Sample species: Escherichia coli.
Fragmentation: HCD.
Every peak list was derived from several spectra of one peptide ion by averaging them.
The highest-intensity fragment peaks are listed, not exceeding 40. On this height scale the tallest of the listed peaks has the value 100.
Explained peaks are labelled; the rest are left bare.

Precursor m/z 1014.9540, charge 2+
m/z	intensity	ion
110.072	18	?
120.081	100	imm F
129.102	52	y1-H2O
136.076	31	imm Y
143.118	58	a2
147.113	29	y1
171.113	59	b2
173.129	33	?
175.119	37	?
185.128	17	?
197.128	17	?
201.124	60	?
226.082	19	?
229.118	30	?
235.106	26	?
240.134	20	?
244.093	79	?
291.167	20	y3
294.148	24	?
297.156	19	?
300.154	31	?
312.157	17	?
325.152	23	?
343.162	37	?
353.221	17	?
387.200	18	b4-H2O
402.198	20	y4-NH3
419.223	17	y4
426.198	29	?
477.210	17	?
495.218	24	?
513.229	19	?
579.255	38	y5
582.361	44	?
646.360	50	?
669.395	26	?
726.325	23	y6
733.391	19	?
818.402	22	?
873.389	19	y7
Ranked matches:
* AVFSLGDSSYEFFC[+57.0215]QSGK - 0.90
Mods: carbamidomethylation on C14
Molecular formula: C91H129N21O30S
Calculated mass: 2027.8935 Da
Intensity explained: 38%
Cleavages seen: 7 of 17
Protein's organism: Escherichia coli
Residues the ladder does not order: A1-V2, F3-E11, S16-G17